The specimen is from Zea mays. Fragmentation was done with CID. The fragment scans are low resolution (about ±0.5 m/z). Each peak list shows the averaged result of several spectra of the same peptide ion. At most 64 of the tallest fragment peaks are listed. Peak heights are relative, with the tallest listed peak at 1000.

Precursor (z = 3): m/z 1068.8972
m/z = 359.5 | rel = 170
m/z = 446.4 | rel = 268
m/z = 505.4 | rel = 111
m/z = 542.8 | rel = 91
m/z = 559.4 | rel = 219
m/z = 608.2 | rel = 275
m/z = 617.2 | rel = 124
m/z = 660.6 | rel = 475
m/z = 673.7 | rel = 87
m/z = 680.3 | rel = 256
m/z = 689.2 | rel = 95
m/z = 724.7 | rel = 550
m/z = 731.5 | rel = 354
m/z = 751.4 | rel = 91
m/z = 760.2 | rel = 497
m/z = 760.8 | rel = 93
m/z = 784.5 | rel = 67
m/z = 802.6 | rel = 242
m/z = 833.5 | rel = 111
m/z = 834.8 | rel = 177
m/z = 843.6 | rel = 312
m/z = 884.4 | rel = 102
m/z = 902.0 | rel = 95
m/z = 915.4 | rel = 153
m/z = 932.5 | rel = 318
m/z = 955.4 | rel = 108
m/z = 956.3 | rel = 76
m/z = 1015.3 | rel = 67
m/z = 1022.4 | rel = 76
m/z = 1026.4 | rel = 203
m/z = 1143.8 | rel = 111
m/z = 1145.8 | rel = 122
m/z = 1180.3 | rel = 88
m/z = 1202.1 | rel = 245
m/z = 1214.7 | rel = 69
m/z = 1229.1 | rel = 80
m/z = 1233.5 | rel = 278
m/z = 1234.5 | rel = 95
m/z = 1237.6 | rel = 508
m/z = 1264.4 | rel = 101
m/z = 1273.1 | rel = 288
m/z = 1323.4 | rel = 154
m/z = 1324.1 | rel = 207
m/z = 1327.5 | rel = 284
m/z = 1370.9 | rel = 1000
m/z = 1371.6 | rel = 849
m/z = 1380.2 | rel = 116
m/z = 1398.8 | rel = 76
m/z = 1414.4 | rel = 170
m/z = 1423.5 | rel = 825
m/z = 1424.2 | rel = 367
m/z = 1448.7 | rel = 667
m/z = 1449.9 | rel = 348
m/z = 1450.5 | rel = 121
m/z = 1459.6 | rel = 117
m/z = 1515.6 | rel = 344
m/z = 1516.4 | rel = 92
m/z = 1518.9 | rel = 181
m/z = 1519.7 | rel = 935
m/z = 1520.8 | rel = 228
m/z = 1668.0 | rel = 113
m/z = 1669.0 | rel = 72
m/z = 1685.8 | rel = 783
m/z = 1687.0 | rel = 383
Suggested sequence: [TMT6plex]-FQPAC[Carbamidomethyl]VSTLSGAAPDASTADLLAATLSALR
Conf.: 99%
PTMs: a TMT 6/10/11-plex tag on the N-terminus and carbamidomethylation on C5; Elemental formula: C136[13C]4H231N36[15N]O46S; Stretches of unproven order: F1-Q2, P3-C5, S7-L9, S10-A12, P14-A16, S17-T18, D20-L21
Assignments:
359.5,y3
446.4,y4
505.4,b2
559.4,y5
660.6,y6
731.5,y7
784.5,y8-18
802.6,y8
833.5,b5
843.6,y17(2+)
902.0,b16(2+)
915.4,y9 or b6-17
932.5,b6
1022.4,b19-18(2+)
1143.8,y11
1145.8,b21(2+)
1202.1,b22(2+)
1214.7,y12
1233.5,b9
1234.5,b9+i
1237.6,b23(2+)
1264.4,b24-18(2+)
1273.1,b24(2+)
1324.1,b25(2+)
1380.2,b26(2+)
1423.5,b27(2+)
1448.7,b12
1450.5,b28-18(2+)
1459.6,b28(2+)
1515.6,b29(2+)
1519.7,b13
1520.8,b13+i
1668.0,y17-18
1669.0,y17-18+i
1685.8,y17
1687.0,y17+i